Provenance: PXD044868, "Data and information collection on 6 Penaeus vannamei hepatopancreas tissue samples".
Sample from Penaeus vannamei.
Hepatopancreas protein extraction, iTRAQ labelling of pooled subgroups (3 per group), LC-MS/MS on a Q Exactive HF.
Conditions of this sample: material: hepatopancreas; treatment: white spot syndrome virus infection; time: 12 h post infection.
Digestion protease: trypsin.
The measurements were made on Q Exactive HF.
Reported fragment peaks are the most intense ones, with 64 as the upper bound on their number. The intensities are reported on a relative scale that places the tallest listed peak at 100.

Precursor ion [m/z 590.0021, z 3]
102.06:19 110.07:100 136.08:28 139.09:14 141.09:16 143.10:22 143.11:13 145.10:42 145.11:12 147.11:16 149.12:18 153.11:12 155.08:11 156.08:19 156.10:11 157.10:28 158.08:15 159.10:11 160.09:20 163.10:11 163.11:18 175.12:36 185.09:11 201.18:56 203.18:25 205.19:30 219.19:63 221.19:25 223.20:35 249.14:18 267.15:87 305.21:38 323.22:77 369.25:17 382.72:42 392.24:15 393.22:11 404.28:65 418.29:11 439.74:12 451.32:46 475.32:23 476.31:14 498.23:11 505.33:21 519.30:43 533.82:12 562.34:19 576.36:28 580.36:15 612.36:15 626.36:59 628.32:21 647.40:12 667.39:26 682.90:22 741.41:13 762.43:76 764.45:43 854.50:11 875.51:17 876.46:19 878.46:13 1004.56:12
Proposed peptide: (itraq8)-SLAADLEPSEK(itraq8)
Confidence: near certain
Chemical formula: C63[13C]14H130N18[15N]2O26 | Calculated mass: 1766.9876 Da | Mass error: -1.7 ppm | Share of listed intensity explained: 23% | Bonds covered: 10 of 10 | Source protein: Dystonin (C7M84_001424, A0A423TTR8) | Position in protein: 2078-2088 | Taxon: Penaeus vannamei
Fragment matches: b5 at 762.43, y1 at 451.32, y4 at 764.45, y4++ at 382.72, b3 at 576.36, y3 at 667.39, b2 at 505.33, y5-NH3 at 876.46, E immonium at 102.06, b6 at 875.51, y2 at 580.36, b1 at 392.24, b7 at 1004.56, b4 at 647.40